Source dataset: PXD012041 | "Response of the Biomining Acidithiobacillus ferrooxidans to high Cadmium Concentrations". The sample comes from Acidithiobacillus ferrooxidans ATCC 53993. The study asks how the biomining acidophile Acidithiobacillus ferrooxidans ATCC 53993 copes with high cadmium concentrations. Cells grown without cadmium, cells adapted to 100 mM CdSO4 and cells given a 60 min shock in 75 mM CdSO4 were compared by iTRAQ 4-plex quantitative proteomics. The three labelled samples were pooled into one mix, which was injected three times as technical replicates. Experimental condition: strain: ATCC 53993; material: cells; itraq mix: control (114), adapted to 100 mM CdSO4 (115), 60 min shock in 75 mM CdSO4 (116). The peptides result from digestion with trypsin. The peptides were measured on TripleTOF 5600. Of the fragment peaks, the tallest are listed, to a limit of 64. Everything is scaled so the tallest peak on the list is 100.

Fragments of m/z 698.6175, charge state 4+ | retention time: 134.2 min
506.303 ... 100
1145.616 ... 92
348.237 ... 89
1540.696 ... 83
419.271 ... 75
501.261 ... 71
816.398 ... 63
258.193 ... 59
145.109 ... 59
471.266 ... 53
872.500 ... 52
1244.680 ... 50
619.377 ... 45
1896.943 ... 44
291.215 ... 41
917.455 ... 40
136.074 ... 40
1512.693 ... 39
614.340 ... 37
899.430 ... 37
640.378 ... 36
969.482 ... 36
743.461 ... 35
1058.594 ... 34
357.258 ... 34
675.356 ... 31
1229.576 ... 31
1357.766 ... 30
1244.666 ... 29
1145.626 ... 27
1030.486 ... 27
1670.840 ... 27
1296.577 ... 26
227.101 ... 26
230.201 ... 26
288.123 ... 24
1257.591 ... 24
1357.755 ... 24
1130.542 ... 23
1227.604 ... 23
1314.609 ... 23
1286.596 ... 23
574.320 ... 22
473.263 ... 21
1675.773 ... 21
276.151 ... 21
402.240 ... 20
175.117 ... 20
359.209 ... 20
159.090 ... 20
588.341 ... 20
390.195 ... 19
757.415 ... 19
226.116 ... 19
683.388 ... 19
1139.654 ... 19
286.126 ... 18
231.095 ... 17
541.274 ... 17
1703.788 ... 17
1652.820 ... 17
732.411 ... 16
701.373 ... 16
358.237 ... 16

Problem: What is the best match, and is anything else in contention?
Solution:
  (+144.10)-MPQLSDTMTEGVLVSWEK(+144.10)PAGAR, probability 99%

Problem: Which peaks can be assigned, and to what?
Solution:
* 145.109 = cleaved tag
* 159.090 = imm(W)
* 175.117 = y1
* 226.116 = internal PAG
* 276.151 = b1
* 471.266 = y5
* 473.263 = a3
* 501.261 = b3
* 614.340 = b4
* 675.356 = internal SWEK(+144.10)
* 701.373 = b5
* 743.461 = y6
* 816.398 = b6
* 872.500 = y7
* 899.430 = b7-H2O
* 917.455 = b7
* 1030.486 = b8-H2O
* 1058.594 = y8
* 1145.616 = y9
* 1244.680 = y10
* 1357.766 = y11

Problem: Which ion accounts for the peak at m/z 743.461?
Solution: Identity of m/z 743.461: y6 - the last 6 residues (KPAGAR), charge 1+.

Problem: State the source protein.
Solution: Dihydrolipoamide acetyltransferase component of pyruvate dehydrogenase complex (DN052_11580, A0A2W1K2N6), residues 9 to 31 (not unique: other genes encoding it, 1).

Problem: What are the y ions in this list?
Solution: y1, y5, y6, y7, y8, y9, y10 and y11.

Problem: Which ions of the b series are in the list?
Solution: b1, b3, b4, b5, b6 and b7.